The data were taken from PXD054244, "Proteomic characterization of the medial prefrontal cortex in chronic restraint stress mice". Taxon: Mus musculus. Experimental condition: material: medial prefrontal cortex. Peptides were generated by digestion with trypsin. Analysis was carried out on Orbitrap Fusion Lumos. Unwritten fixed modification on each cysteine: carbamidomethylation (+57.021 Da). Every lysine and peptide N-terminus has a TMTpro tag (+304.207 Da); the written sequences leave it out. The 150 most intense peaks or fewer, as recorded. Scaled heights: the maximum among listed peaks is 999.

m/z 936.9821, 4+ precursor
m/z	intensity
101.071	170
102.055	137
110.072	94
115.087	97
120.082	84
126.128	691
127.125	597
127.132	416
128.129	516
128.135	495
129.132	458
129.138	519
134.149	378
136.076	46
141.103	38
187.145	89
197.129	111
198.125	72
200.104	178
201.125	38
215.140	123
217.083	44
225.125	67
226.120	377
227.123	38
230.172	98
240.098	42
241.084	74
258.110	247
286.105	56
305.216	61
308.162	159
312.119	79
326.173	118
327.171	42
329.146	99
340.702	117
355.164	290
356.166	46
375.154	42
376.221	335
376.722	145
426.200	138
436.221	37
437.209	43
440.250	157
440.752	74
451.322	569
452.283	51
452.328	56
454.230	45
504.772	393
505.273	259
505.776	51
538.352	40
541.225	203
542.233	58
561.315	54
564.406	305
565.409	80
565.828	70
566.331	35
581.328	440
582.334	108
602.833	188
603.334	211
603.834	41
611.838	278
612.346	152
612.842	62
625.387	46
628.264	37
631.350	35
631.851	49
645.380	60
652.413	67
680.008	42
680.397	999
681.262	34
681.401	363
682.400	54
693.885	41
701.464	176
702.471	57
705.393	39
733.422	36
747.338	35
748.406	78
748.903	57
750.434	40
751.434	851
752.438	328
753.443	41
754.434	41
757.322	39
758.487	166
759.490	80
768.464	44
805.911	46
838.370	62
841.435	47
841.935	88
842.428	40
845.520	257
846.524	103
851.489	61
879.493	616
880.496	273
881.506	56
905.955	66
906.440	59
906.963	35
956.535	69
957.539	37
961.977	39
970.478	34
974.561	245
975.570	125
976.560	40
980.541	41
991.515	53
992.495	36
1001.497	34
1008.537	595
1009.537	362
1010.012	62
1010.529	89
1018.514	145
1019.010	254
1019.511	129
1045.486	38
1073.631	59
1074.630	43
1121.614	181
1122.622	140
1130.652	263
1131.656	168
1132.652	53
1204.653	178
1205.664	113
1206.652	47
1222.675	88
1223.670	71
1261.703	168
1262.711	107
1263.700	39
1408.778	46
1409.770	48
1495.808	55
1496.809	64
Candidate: FEVAQELTLSSEAPQEADSFMGVESGHIK
Posterior probability: 99%
Molecular formula: C152[13C]14H260N36[15N]4O55S
Bonds covered: 22 of 28
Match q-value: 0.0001
Order not fixed by the main ion series: L9-A13, P14-Q15, S19-F20
What each peak is:
680.397 → b3
751.434 → b4
126.128 → reporter
879.493 → b5
127.125 → reporter
1008.537 → b6
451.322 → y1
129.138 → reporter
128.129 → reporter
128.135 → reporter
129.132 → reporter
581.328 → b2
127.132 → reporter
134.149 → reporter
226.120 → int PQ
681.401 → b3 isotope
1009.537 → b6 isotope
752.438 → b4 isotope
564.406 → y2
355.164 → int PQE
880.496 → b5 isotope
1130.652 → y8
845.520 → y5
1019.010 → y16++ isotope
258.110 → int QE
974.561 → y6
541.225 → int PQEAD
1121.614 → b7
200.104 → int AQ
1204.653 → b8-H2O
701.464 → y3
101.071 → Imm-Q
1261.703 → y9
1131.656 → y8 isotope
758.487 → y4
1018.514 → y16++
1122.622 → b7 isotope
426.200 → int EAPQ
102.055 → Imm-E
1019.511 → y16++ 2nd isotope
975.570 → y6 isotope
215.140 → int LT
1205.664 → b8-H2O isotope
197.129 → int LT-H2O
582.334 → b2 isotope
1262.711 → y9 isotope
846.524 → y5 isotope
329.146 → int AQE
110.072 → Imm-H
187.145 → int LT-CO
1222.675 → b8
841.935 → y13++ isotope
120.082 → Imm-F
565.409 → y2 isotope
759.490 → y4 isotope
748.406 → y11++
198.125 → int PQ-CO
1223.670 → b8 isotope
565.828 → y8++
905.955 → y14++
1496.809 → y11 isotope
305.216 → intact tag
1073.631 → y7
542.233 → int PQEAD isotope
702.471 → y3 isotope
748.903 → y11++ isotope
881.506 → b5 2nd isotope
452.328 → y1 isotope
1495.808 → y11
682.400 → b3 2nd isotope
991.515 → b6-NH3
1132.652 → y8 2nd isotope
452.283 → b1
631.851 → y9++ isotope
841.435 → y13++
805.911 → y12++
356.166 → int PQE isotope
217.083 → int SE
1074.630 → y7 isotope
240.098 → int QE-H2O
375.154 → int SSEA
980.541 → a6
753.443 → b4 2nd isotope
227.123 → int PQ isotope
201.125 → int LS
628.264 → int PQEADS
733.422 → b4-H2O
631.350 → y9++
566.331 → y8++ isotope